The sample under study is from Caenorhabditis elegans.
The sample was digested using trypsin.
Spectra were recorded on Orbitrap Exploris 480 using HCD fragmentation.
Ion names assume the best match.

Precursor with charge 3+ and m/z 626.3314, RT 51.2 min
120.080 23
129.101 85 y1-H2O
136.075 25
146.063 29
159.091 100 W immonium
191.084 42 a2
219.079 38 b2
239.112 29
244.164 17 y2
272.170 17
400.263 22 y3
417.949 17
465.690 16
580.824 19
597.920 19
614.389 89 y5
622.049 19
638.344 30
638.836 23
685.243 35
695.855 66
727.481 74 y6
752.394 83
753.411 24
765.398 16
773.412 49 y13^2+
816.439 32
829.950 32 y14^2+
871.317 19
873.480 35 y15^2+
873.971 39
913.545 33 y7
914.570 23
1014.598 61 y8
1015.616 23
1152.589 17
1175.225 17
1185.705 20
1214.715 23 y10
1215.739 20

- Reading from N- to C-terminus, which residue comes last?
  Residue: lysine (K).

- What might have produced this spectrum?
  MSLGNC(cam)SLTWITIRPK
Assignment confidence: 0.99

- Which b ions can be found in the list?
  b2.

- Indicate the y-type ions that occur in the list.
  y2, y3, y5, y6, y7, y8, y10, y13, y14 and y15.

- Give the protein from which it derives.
  Serine/threonine-protein phosphatase Pgam5, mitochondrial (pgam-5, Q09422), residues 247 to 262.

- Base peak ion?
  m/z 159.091 is W immonium: the immonium ion of tryptophan.